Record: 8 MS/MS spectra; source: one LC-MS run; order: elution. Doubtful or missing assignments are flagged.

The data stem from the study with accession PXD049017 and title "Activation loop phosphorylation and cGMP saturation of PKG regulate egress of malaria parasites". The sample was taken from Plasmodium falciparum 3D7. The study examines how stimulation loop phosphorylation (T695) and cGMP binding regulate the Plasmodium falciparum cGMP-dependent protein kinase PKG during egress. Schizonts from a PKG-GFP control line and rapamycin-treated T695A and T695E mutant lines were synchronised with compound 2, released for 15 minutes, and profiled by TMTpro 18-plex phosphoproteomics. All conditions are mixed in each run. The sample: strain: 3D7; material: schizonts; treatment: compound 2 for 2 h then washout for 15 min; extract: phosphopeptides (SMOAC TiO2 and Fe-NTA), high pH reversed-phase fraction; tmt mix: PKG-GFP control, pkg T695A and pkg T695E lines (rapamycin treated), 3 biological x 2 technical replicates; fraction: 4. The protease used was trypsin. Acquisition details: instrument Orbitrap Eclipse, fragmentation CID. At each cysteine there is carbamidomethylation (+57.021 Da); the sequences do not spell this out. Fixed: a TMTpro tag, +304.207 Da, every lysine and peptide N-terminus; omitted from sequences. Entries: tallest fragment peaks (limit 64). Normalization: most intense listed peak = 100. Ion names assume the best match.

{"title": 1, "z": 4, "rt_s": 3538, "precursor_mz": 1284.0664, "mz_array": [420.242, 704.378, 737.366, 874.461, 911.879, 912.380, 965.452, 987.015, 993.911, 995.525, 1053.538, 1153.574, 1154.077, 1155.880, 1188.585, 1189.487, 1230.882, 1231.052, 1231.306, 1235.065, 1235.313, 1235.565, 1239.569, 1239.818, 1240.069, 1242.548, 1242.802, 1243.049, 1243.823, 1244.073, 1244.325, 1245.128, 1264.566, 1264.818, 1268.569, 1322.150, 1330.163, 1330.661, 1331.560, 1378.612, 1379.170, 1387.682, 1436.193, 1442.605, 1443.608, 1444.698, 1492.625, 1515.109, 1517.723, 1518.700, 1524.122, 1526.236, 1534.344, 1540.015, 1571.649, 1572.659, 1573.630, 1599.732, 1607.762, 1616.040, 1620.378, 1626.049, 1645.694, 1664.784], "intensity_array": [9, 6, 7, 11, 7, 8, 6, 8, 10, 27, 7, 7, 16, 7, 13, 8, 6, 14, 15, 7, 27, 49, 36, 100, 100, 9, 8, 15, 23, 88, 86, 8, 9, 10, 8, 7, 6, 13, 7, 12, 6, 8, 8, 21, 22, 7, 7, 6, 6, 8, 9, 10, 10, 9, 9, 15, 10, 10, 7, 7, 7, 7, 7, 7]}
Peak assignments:
* 874.46 = y12(2+)
* 995.53 = y14(2+)
* 1153.57 = y17(2+)
* 420.24 = b1
* 737.37 = b4
* 965.45 = b6
* 1442.61 = b10
* 1571.65 = b11
* 911.88 = b13(2+)
* 1515.11 = b23(2+)
* 987.02 = y14-17(2+)
* 1330.16 = y21-98(2+)
* 1378.61 = b10-64
* 912.38 = b13(2+) 13C
* 1154.08 = y17(2+) 13C
* 1330.66 = y21-98(2+) 13C
* 1443.61 = b10 13C
* 1572.66 = b11 13C
Candidate: DSTENNM(ox)NTDEHNYYNNGNIS(ph)SNDLENNIQTNNRNNNK
Probability correct: 0.55
Could also be: DSTENNM(ox)NTDEHNYYNNGNISS(ph)NDLENNIQTNNRNNNK, probability 0.15; DSTENNM(ox)NTDEHNY(ph)YNNGNISSNDLENNIQTNNRNNNK, probability 0.10; DSTENNM(ox)NTDEHNYY(ph)NNGNISSNDLENNIQTNNRNNNK, probability 0.10

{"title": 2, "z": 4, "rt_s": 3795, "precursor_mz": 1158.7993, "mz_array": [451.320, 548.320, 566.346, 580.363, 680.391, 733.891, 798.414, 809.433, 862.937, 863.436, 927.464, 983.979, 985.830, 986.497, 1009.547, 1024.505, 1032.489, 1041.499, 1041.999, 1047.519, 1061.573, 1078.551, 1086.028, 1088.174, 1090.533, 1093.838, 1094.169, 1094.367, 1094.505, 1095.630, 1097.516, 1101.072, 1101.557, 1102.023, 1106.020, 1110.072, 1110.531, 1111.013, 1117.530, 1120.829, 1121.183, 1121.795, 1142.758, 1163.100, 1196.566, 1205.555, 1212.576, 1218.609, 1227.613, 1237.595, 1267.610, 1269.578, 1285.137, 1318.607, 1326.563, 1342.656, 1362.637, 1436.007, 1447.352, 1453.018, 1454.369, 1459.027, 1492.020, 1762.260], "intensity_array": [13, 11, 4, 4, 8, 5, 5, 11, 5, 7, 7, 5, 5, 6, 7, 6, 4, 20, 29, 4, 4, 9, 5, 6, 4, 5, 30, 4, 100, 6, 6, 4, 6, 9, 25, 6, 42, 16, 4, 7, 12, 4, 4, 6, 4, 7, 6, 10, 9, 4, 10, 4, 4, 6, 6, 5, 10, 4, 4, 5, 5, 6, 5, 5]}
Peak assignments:
* 451.32 = y1
* 566.35 = y2
* 680.39 = y3
* 809.43 = y4
* 1009.55 = y6
* 1095.63 = b4
* 548.32 = b4(2+)
* 733.89 = b7(2+)
* 798.41 = b8(2+)
* 862.94 = b9(2+)
* 983.98 = b11(2+)
* 1041.50 = b12(2+)
* 1106.02 = b13(2+)
* 985.83 = b17(3+)
* 1032.49 = b12-18(2+)
* 1097.52 = b13-17(2+)
* 1196.57 = b15-17(2+)
* 863.44 = b9(2+) 13C
* 1042.00 = b12(2+) 13C
Candidate: EKNDQNEEEQNDEPTNKNS(ph)EEESIENDK
Probability correct: 0.65
Could also be: EKNDQNEEEQNDEPT(ph)NKNSEEESIENDK, probability 0.25; EKNDQNEEEQNDEPTNKNSEEES(ph)IENDK, probability 0.05

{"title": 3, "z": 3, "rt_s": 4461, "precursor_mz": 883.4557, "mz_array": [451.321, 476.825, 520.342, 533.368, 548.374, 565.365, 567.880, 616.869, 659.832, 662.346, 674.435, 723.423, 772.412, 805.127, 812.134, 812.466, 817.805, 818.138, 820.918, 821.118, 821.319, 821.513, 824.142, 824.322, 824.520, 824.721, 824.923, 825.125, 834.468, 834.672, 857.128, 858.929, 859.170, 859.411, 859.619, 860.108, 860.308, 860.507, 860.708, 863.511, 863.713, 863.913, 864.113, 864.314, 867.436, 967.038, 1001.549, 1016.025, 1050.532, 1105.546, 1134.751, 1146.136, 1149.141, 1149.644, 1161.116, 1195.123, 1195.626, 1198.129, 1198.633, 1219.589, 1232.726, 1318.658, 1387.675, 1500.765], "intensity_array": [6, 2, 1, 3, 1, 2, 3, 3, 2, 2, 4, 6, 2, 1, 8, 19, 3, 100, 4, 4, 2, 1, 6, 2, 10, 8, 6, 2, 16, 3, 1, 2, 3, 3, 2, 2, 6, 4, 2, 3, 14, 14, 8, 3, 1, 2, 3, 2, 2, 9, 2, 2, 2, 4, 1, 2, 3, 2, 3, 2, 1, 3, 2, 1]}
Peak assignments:
* 451.32 = y1
* 772.41 = y7(2+)
* 662.35 = b3
* 1105.55 = b7
* 1219.59 = b8
* 1318.66 = b9
* 1016.03 = b12(2+)
* 520.34 = y2-98
* 476.83 = y3-98(2+)
* 533.37 = y4-98(2+)
* 1232.73 = y5-98
* 616.87 = y5-98(2+)
* 723.42 = y7-98(2+)
* 820.92 = y8-18(2+)
* 1387.68 = b10-98
* 1500.77 = b11-98
* 967.04 = b12-98(2+)
* 1050.53 = b13-98(2+)
Candidate: NNESQLDNVS(ph)IKS(ph)K
Probability correct: 0.99

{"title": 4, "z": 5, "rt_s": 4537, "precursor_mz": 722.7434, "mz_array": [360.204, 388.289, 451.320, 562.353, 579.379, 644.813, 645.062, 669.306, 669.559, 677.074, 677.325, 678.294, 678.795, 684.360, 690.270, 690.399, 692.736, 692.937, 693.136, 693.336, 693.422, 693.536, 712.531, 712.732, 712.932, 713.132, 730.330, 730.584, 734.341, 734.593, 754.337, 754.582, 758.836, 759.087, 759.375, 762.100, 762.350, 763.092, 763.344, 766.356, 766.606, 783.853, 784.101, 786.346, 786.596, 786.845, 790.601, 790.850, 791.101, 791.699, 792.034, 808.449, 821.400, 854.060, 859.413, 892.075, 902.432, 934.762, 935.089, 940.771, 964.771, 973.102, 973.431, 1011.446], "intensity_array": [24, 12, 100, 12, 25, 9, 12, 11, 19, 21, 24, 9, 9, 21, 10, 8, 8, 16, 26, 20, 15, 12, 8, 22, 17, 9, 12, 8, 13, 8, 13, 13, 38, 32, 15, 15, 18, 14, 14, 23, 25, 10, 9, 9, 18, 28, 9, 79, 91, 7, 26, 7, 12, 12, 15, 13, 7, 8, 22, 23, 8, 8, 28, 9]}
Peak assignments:
* 451.32 = y1
* 579.38 = y2
* 693.42 = y3
* 808.45 = y4
* 360.20 = b3(2+)
* 678.29 = b8(2+)
* 791.70 = b16(3+)
* 934.76 = b19(3+)
* 973.10 = b20(3+)
* 678.80 = b8(2+) 13C
* 935.09 = b19(3+) 13C
Candidate: REEPS(ph)QEDLYGYRDHIWNEDNQK
Probability correct: 0.70
Could also be: REEPSQEDLY(ph)GYRDHIWNEDNQK, probability 0.10; REEPSQEDLYGY(ph)RDHIWNEDNQK, probability 0.05

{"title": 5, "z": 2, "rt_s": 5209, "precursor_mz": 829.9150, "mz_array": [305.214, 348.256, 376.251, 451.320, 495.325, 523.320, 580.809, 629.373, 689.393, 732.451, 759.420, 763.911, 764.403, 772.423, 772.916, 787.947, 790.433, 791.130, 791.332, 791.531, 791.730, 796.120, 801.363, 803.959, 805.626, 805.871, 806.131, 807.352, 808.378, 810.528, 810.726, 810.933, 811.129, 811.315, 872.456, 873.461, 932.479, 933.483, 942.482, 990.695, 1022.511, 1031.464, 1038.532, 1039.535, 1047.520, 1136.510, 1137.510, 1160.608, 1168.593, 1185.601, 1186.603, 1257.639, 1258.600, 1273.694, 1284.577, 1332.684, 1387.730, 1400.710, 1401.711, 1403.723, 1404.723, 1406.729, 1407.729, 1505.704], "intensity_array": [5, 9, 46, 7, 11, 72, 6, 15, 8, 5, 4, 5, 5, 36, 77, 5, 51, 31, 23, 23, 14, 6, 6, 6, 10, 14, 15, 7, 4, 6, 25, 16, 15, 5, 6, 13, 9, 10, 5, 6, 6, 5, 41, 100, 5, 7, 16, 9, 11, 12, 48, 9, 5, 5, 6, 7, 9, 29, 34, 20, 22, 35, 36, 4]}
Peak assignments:
* 629.37 = y5
* 872.46 = y7
* 1136.51 = y9
* 376.25 = b1
* 523.32 = b2
* 1038.53 = y9-98
* 1185.60 = y10-98
* 689.39 = b4-98
* 932.48 = b6-98
* 348.26 = a1
* 495.33 = a2
* 305.21 = cleaved tag
* 933.48 = b6-98 13C
Candidate: AFPS(ph)NENILNR
Probability correct: 0.90

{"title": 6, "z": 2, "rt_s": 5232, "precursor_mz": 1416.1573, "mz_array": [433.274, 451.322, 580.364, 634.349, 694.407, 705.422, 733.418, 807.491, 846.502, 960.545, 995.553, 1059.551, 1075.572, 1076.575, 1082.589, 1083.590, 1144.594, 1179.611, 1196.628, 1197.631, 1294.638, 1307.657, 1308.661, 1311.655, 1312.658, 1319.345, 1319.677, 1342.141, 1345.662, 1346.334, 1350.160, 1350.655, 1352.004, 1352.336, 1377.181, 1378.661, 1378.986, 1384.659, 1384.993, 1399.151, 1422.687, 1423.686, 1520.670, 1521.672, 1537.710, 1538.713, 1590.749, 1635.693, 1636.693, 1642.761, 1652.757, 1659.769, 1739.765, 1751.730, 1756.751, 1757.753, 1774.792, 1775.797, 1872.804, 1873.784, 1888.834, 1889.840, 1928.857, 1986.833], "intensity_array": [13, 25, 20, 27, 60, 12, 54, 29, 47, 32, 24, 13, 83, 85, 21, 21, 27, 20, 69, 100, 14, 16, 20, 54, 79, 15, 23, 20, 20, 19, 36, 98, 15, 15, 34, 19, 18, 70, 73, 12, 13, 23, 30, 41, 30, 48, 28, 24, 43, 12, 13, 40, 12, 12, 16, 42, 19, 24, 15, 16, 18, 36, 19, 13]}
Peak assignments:
* 451.32 = y1
* 580.36 = y2
* 694.41 = y3
* 807.49 = y4
* 995.55 = y6
* 1082.59 = y7
* 1196.63 = y8
* 1311.66 = y9
* 1756.75 = y12
* 433.27 = b1
* 634.35 = b3
* 733.42 = b4
* 846.50 = b5
* 960.55 = b6
* 1075.57 = b7
* 1520.67 = b10
* 1635.69 = b11
* 1179.61 = y8-17
* 1294.64 = y9-17
* 1144.59 = b8-98
* 1307.66 = b9-98
* 1422.69 = b10-98
* 1537.71 = b11-98
* 705.42 = a4
* 1076.58 = b7 13C
* 1083.59 = y7 13C
* 1197.63 = y8 13C
* 1308.66 = b9-98 13C
* 1312.66 = y9 13C
* 1521.67 = b10 13C
* 1538.71 = b11-98 13C
* 1636.69 = b11 13C
Candidate: QSNVLNDS(ph)YDDNSGMINEK
Probability correct: 0.98

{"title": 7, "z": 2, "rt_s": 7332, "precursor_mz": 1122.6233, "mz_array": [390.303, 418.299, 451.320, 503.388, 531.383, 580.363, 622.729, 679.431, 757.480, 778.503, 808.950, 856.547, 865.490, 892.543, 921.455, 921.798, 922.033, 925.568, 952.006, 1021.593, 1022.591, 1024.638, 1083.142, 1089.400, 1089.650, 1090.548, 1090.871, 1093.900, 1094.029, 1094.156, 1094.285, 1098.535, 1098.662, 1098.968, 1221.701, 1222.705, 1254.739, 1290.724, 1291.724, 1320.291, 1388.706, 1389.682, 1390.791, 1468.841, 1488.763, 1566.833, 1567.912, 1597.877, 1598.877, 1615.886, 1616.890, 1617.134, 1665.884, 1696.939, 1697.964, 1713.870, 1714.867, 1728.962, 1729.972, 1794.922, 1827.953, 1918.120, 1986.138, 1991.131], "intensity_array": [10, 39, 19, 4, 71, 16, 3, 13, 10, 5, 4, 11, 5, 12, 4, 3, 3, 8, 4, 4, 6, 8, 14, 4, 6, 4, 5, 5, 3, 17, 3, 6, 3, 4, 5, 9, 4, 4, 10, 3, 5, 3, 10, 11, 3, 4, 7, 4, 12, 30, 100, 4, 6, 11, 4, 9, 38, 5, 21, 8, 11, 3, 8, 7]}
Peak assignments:
* 451.32 = y1
* 580.36 = y2
* 679.43 = y3
* 778.50 = y4
* 892.54 = y5
* 1021.59 = y6
* 1221.70 = y8
* 1388.71 = y9
* 1713.87 = y12
* 418.30 = b1
* 531.38 = b2
* 757.48 = b4
* 856.55 = b5
* 1290.72 = y9-98
* 1615.89 = y12-98
* 1728.96 = y13-98
* 925.57 = b6-98
* 1024.64 = b7-98
* 1254.74 = b9-98
* 390.30 = a1
* 503.39 = a2
Candidate: IIPEVS(ph)VTENVVEK
Probability correct: 0.98

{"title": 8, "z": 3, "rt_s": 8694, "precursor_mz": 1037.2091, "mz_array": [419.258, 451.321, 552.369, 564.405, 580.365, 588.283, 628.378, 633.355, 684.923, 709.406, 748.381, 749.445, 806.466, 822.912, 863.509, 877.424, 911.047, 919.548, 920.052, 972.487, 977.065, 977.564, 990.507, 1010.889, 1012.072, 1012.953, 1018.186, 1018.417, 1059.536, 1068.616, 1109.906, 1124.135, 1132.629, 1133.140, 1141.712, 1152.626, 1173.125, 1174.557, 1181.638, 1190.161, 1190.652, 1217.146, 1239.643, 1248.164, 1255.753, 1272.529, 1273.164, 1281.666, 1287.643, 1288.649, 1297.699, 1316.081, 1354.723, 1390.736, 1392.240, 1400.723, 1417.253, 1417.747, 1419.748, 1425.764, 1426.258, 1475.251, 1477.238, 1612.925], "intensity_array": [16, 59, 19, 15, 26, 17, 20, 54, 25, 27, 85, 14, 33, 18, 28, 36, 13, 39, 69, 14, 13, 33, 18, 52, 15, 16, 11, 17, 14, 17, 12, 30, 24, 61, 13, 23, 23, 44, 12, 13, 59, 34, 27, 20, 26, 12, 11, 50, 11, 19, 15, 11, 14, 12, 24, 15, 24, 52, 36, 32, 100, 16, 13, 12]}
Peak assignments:
* 451.32 = y1
* 580.37 = y2
* 709.41 = y3
* 1141.71 = y4
* 1255.75 = y5
* 628.38 = y5(2+)
* 684.92 = y6(2+)
* 749.45 = y7(2+)
* 806.47 = y8(2+)
* 919.55 = y10(2+)
* 977.07 = y11(2+)
* 1181.64 = y14(2+)
* 419.26 = b1
* 633.36 = b3
* 748.38 = b4
* 877.42 = b5
* 990.51 = b6
* 1272.53 = b8
* 1132.63 = y14-98(2+)
* 1190.16 = y15-98(2+)
* 1059.54 = b7-98
* 1174.56 = b8-98
* 1287.64 = b9-98
* 1400.72 = b10-98
* 920.05 = y10(2+) 13C
Candidate: NVDDEIS(ph)DILNEINKEEK
Probability correct: 0.99